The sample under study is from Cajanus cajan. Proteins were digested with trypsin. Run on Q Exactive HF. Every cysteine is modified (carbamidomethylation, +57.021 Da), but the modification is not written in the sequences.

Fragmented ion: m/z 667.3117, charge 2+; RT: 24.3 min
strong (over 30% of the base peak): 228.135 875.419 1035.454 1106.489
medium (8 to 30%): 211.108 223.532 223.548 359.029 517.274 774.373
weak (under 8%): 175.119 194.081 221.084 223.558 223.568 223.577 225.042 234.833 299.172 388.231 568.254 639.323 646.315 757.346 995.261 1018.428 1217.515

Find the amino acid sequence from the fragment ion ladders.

The precursor at m/z 667.3117, charge 2+, has a neutral mass of 1332.609 Da.

y ladder (C-terminus first), start = water + proton (19.018):
y1 175.119: +156.101 = R
y3 388.231: +213.112 = a gap (could be G + R, or N + V, in either order)
y4 517.274: +129.043 = E
y5 646.315: +129.041 = E
y6 774.373: +128.058 = Q
y7 875.419: +101.046 = T
y8 1035.454: +160.035 = C(+57.02)
y9 1106.489: +71.035 = A
Last y ion to whole peptide (MH+): 227.13 = a gap (could be A + R, or L/I + N, or Q + V, in either order)

In the b series, reading runs from the N-terminus and begins at a proton (1.007):
b2 228.135: +227.128 = a gap (could be A + R, or L/I + N, or Q + V, in either order)
b3 299.172: +71.037 = A

Combined: (227.128 Da)ACTQEE(213.112 Da)R. These steps give only the mass of each gap.

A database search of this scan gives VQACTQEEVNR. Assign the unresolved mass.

- VQ: calculated 227.127, observed 227.128
- VN: calculated 213.111, observed 213.112
The peptide's calculated mass is 1332.609 Da.

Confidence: secure, 99%
Labelled peaks: 1106.489 = y9; 875.419 = y7; 228.135 = b2; 1035.454 = y8; 774.373 = y6; 211.108 = b2-17; 517.274 = y4; 646.315 = y5; 299.172 = b3; 1217.515 = y10-17; 175.119 = y1; 757.346 = y6-17; 1018.428 = y8-17; 388.231 = y3